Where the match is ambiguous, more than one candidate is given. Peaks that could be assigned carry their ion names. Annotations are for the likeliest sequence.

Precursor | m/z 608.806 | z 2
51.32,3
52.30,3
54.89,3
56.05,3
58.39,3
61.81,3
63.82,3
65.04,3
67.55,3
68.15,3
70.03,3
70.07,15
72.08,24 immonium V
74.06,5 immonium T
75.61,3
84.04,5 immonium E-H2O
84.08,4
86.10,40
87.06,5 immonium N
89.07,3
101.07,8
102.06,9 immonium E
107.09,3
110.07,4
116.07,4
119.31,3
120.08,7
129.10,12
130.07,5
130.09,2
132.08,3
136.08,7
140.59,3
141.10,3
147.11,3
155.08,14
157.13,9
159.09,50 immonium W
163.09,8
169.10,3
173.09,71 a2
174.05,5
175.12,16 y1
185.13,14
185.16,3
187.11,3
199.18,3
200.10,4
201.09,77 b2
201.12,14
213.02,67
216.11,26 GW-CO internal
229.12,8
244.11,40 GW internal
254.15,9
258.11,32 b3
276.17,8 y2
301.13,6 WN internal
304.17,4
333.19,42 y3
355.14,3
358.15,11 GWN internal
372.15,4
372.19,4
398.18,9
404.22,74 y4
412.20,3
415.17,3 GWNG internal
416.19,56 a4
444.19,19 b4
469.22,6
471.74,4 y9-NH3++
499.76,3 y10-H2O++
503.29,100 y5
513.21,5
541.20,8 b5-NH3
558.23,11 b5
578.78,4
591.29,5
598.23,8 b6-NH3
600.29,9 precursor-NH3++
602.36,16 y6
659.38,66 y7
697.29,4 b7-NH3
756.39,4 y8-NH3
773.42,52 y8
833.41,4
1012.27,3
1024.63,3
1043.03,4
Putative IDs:
- AEGWNGVVAGTR [99%]
Chemical formula: C52H81N17O17 | Share of listed intensity explained: 69% | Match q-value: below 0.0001 | Precursor neutral mass: 1215.597 Da | Order not shown by the fragments: A1-E2

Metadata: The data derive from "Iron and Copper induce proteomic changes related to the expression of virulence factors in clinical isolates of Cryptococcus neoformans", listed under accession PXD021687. Sample from Cryptococcus neoformans VNI. Sample conditions: strain: clinical isolate 2807 (VNI); material: cytoplasmic protein extract of yeast cells; medium: minimal medium. Protein digestion was performed with trypsin. Note that the instrument was Q Exactive HF.